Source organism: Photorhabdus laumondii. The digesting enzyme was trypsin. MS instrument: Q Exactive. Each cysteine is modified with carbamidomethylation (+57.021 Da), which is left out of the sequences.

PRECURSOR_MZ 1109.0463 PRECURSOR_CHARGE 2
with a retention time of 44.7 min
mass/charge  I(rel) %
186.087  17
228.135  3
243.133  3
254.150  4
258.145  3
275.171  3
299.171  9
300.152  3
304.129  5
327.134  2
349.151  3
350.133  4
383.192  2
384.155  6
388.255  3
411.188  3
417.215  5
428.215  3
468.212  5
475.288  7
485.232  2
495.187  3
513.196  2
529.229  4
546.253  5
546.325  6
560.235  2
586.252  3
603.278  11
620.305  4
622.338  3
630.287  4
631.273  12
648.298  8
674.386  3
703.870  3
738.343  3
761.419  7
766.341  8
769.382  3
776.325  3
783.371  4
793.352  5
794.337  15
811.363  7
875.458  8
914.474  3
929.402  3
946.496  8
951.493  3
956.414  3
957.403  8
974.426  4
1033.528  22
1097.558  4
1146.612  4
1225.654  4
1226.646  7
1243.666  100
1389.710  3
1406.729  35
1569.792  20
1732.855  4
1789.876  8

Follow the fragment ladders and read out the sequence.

The neutral mass is 2216.078 Da for the 2+ precursor at m/z 1109.0463.

Starting from water plus a proton (19.018), the y series reads from the C-terminus:
y2 275.171: +256.153 = possibly K + Q (order not shown)
y3 388.255: +113.084 = L/I
y4 475.288: +87.033 = S
y5 546.325: +71.037 = A
y6 674.386: +128.061 = Q
y7 761.419: +87.033 = S
y8 875.458: +114.039 = N
y9 946.496: +71.038 = A
y10 1033.528: +87.032 = S
y11 1146.612: +113.084 = L/I
y12 1243.666: +97.054 = P
y13 1406.729: +163.063 = Y
y14 1569.792: +163.063 = Y
y15 1732.855: +163.063 = Y
y16 1789.876: +57.021 = G
From the last y ion to the whole peptide (MH+): 427.21 = unidentified residues

b ladder (N-terminus first), start = proton (1.007):
b2 186.087: +185.080 = possibly A + N, or G + Q (order not shown)
b3 299.171: +113.084 = L/I
b4 428.215: +129.044 = E
b5 485.232: +57.017 = G
b6 648.298: +163.066 = Y
b7 811.363: +163.065 = Y
b8 974.426: +163.063 = Y

These steps get as far as [gap 185.080]LEGYYYPLSANSQASL[gap 256.153], leaving the gaps open. L stands for leucine or isoleucine, which have the same mass.

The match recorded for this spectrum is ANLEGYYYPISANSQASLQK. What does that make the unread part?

185.080 Da is AN, whose residues add up to 185.080.
256.153 Da is QK, whose residues add up to 256.154.
The peptide's calculated mass is 2216.075 Da.

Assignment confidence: high
Peak assignments: {"186.087": "b2", "228.135": "int. NL", "243.133": "int. LE", "258.145": "y2-NH3", "275.171": "y2", "299.171": "b3", "300.152": "int. LEG", "327.134": "int. YY", "350.133": "int. EGY", "384.155": "int. GYY", "388.255": "y3", "411.188": "b4-NH3", "428.215": "b4", "468.212": "b5-NH3", "475.288": "y4", "485.232": "b5", "513.196": "int. EGYY", "546.325": "y5", "620.305": "a6", "622.338": "y12^2", "630.287": "b6-H2O", "631.273": "b6-NH3", "648.298": "b6", "674.386": "y6", "703.870": "y13^2", "761.419": "y7", "783.371": "a7", "793.352": "b7-H2O", "794.337": "b7-NH3", "811.363": "b7", "875.458": "y8", "946.496": "y9", "956.414": "b8-H2O", "957.403": "b8-NH3", "974.426": "b8", "1033.528": "y10", "1146.612": "y11", "1225.654": "y12-H2O", "1226.646": "y12-NH3", "1243.666": "y12", "1389.710": "y13-NH3", "1406.729": "y13", "1569.792": "y14", "1732.855": "y15", "1789.876": "y16"}